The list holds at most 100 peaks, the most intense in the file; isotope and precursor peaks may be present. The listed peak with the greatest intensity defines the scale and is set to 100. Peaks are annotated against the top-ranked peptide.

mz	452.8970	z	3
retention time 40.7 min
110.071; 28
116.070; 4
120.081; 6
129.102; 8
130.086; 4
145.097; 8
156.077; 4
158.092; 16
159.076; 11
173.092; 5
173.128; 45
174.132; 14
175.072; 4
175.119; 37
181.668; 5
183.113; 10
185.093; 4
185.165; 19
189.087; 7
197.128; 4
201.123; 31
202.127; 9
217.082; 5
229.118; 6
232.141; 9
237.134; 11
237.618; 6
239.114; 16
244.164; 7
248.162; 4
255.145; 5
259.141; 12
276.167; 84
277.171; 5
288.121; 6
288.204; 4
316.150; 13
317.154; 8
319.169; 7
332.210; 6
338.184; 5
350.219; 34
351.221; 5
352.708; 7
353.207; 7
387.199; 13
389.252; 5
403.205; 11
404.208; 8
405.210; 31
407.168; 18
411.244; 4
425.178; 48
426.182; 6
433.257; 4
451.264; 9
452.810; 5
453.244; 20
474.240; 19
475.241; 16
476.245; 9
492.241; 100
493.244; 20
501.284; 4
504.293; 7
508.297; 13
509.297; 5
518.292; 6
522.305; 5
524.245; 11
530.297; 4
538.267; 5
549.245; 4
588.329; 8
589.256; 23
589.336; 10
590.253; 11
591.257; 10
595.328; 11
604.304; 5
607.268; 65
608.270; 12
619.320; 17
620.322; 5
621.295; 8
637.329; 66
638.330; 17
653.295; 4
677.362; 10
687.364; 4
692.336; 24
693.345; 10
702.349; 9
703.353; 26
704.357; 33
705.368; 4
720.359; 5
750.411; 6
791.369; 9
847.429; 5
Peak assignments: 110.07 is H immonium | 145.10 is internal TA-CO | 158.09 is y(1)-NH3 | 173.09 is internal TA | 175.12 is y(1) | 185.17 is a(2) | 189.09 is internal SE-CO | 201.12 is internal DL-CO | 202.13 is internal DL-CO M+1 | 217.08 is internal SE | 229.12 is internal DL | 237.13 is internal VH | 237.62 is y(4)-H2O++ | 239.11 is internal HT | 259.14 is y(2)-NH3 | 276.17 is y(2) | 277.17 is y(2) M+1 | 316.15 is internal LDS | 319.17 is b(6)++ | 332.21 is b(3)-H2O | 338.18 is internal VHT | 350.22 is b(3) | 351.22 is b(3) M+1 | 387.20 is y(3)-H2O | 405.21 is y(3) | 425.18 is internal HTAD | 426.18 is internal HTAD M+1 | 433.26 is b(4)-H2O | 451.26 is b(4) | 492.24 is y(4) | 493.24 is y(4) M+1 | 504.29 is b(5)-H2O | 522.31 is b(5) | 589.26 is y(5)-H2O | 607.27 is y(5) | 608.27 is y(5) M+1 | 619.32 is b(6)-H2O | 620.32 is b(6)-H2O M+1 | 637.33 is b(6) | 638.33 is b(6) M+1 | 702.35 is y(6)-H2O | 720.36 is y(6) | 750.41 is b(7) | 847.43 is b(8)-H2O
Peptide call: LVHTADLDSETR
Confidence: 99%
Other candidates: n/a
Modifications: none
Monoisotopic mass: 1355.6681 Da
Precursor error: +0.8 ppm
Bonds covered: 9 of 11
Probable co-eluting peptide: DATADSSLSPVHR (3+, m/z 452.56): 288.12 is b(3) | 411.24 is y(3) | 508.30 is y(4) | 595.33 is y(5)

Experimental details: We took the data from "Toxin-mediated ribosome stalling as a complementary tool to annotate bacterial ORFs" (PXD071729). The sample comes from Mycobacterium tuberculosis H37Rv. The digestion used trypsin. Instrument = Orbitrap Eclipse.